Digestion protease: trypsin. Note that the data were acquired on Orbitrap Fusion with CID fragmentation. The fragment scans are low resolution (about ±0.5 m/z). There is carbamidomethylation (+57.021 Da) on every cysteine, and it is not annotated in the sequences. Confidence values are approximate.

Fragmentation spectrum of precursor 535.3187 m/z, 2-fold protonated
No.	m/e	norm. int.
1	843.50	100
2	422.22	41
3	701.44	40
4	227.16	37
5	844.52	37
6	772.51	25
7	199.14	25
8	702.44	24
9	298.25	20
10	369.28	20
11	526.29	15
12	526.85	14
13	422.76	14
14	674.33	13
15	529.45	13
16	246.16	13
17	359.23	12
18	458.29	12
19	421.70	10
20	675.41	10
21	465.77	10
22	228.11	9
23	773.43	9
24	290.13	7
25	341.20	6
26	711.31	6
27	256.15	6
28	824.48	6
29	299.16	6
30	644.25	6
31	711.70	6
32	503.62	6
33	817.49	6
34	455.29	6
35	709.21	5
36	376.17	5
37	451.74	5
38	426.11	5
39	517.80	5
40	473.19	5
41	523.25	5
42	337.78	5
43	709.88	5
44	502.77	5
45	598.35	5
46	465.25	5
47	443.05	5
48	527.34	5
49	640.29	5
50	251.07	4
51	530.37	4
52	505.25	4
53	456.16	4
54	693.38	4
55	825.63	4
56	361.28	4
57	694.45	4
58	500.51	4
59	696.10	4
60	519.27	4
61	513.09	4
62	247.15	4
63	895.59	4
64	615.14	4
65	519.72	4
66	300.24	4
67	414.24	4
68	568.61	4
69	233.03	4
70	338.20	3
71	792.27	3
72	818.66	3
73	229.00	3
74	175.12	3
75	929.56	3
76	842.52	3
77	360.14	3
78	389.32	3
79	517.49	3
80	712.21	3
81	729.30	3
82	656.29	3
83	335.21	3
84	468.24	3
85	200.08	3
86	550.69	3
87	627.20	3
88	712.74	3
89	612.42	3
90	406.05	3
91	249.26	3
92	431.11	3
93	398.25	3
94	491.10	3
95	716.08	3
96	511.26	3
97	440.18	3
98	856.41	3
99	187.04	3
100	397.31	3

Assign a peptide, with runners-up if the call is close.
LLAAGDAVLAR
Estimated confidence: 0.99
Next best: none found

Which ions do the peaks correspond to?
y1 = 175.12, y2 = 246.16, y3 = 359.23, y4 = 458.29, y5 = 529.45, y7 = 701.44, y8 = 772.51, y9 = 843.50, y9^2+ = 422.22, b2 = 227.16, b3 = 298.25, b4 = 369.28, b7 = 612.42, b9 = 824.48, b10 = 895.59, b8-18 = 693.38, a2 = 199.14, p-18^2+ = 526.29, y3 isotope = 360.14, y5 isotope = 530.37, y7 isotope = 702.44, y8 isotope = 773.43, b9 isotope = 825.63, y9 isotope = 844.52

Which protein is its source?
glucan 1,4-alpha-glucosidase (AB1Y20_008508, A0AB34IUR5), residues 438 to 448.

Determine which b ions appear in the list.
b2, b3, b4, b7, b9 and b10.

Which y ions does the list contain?
y1, y2, y3, y4, y5, y7, y8 and y9.

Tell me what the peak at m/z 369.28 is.
That's b4 at m/z 369.28, in other words the first 4 residues (LLAA), charge 1+.